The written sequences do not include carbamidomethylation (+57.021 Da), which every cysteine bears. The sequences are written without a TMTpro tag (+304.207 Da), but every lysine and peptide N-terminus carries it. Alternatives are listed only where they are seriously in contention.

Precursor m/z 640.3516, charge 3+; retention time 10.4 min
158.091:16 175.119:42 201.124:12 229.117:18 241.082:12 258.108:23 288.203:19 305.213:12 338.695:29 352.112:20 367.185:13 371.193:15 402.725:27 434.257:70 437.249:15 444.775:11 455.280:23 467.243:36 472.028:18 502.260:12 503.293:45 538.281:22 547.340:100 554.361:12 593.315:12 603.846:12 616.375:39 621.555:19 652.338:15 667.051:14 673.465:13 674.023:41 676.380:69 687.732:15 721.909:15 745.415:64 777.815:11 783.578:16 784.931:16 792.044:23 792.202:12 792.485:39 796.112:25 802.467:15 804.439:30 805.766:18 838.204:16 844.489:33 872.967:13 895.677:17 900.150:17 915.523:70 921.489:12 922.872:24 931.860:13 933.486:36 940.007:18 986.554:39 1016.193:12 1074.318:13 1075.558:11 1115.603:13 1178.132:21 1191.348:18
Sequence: EIEQEAAVELSQLR
Assignment confidence: 99%
Other possibilities: nothing close
Modified residues: only the fixed ones | Formula: C76[13C]7H140N20[15N]2O29 | Monoisotopic mass: 1918.0332 Da | Intensity explained: 50% | Cleavages seen: 12 of 13 | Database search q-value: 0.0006 | Order not fixed by the main ion series: S11-Q12
Fragment matches: [(158.091, "y(1)-NH3"), (175.119, "y(1)"), (201.124, "internal LS"), (229.117, "internal VE"), (258.108, "internal EQ"), (288.203, "y(2)"), (305.213, "tag ion"), (371.193, "internal IEQ"), (434.257, "b(1)"), (503.293, "y(4)"), (547.340, "b(2)"), (616.375, "y(5)"), (676.380, "b(3)"), (745.415, "y(6)"), (804.439, "b(4)"), (844.489, "y(7)"), (915.523, "y(8)"), (933.486, "b(5)"), (986.554, "y(9)"), (1075.558, "b(7)"), (1115.603, "y(10)")]

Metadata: Derived from Homo sapiens. Recorded for this sample: run type: fraction series; material: spinal cord tissue; extract: high-pH reversed-phase peptide fraction; fraction: 43. Enzyme used for proteolysis: trypsin. Mass spectrometer: Orbitrap Astral. Fragmentation method: HCD.